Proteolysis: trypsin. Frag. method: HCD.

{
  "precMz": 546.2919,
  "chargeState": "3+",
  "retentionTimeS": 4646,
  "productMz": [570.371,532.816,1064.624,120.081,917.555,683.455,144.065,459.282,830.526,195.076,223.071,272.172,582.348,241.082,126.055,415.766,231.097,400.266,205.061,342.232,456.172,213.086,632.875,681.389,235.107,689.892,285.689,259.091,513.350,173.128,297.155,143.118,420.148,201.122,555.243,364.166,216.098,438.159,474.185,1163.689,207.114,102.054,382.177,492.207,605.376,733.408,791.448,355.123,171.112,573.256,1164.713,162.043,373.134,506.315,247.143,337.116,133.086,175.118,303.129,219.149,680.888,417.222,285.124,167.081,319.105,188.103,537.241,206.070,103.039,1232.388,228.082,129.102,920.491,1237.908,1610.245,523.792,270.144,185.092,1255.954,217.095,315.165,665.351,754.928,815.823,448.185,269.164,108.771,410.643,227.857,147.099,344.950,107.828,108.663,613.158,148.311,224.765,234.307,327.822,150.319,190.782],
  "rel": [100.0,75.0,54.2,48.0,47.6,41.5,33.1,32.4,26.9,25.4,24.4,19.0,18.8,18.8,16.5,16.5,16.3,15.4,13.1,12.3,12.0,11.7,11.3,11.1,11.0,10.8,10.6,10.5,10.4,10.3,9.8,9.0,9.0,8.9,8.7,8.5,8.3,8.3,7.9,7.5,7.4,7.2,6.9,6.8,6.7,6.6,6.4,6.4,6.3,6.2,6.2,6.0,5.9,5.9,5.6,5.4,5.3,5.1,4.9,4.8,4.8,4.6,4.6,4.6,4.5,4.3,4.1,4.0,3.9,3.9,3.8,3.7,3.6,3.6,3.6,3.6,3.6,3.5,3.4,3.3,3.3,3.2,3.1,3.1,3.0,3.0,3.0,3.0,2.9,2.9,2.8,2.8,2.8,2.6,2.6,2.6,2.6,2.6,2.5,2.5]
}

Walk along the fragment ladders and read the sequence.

Precursor at m/z 546.2919 and 3+, hence neutral mass 1635.854 Da.

The y-ion series, read from the C-terminus, with a start of 19.018 (water plus a proton):
y1 175.118: +156.100 = R
y2 272.172: +97.054 = P
y3 400.266: +128.094 = K
y4 513.350: +113.084 = L/I
y5 570.371: +57.021 = G
y6 683.455: +113.084 = L/I
y7 830.526: +147.071 = F
y8 917.555: +87.029 = S
y9 1064.624: +147.069 = F
y10 1163.689: +99.065 = V
The last y ion falls 473.17 short of MH+, which corresponds to an unresolved gap

From the N-terminus, the b series, with one proton (1.007) as its origin:
b2 259.091: +258.084 = a mass that would fit E + E
b3 373.134: +114.043 = N
b4 474.185: +101.051 = T
b5 573.256: +99.071 = V

From these steps alone: <258.084>NTVFSFLGLKPR. L stands for leucine or isoleucine, which have the same mass.

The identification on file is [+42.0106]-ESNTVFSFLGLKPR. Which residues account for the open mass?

[+42.0106]-ES accounts for the 258.084 gap (calc. 258.085).
Whole peptide: calculated 1635.862 Da, measured 1635.854.

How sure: 99%
Marked peaks:
Imm-E 102.054
Imm-F 120.081
internal LG-CO 143.118
a1+ 144.065
internal LG 171.112
internal TV-CO 173.128
y1+ 175.118
internal NT-CO 188.103
internal TV 201.122
internal FS-CO 207.114
internal NT 216.098
internal FS-H2O 217.095
internal VF-CO 219.149
a2+ 231.097
internal FS 235.107
b2-H2O+ 241.082
internal VF 247.143
b2+ 259.091
y2+ 272.172
y5++ 285.689
internal NTV-H2O 297.155
internal SNT 303.129
internal NTV 315.165
y6++ 342.232
b3-H2O+ 355.123
internal FSF-H2O 364.166
b3+ 373.134
internal FSF 382.177
y3+ 400.266
y7++ 415.766
b4-H2O+ 456.172
y8++ 459.282
b4+ 474.185
y4+ 513.350
y9++ 532.816
b5-H2O+ 555.243
y5+ 570.371
b5+ 573.256
y10++ 582.348
y11++ 632.875
y12-H2O++ 680.888
y12-NH3++ 681.389
y6+ 683.455
y12++ 689.892
y13++ 733.408
y7+ 830.526
y8+ 917.555
y9+ 1064.624
y10+ 1163.689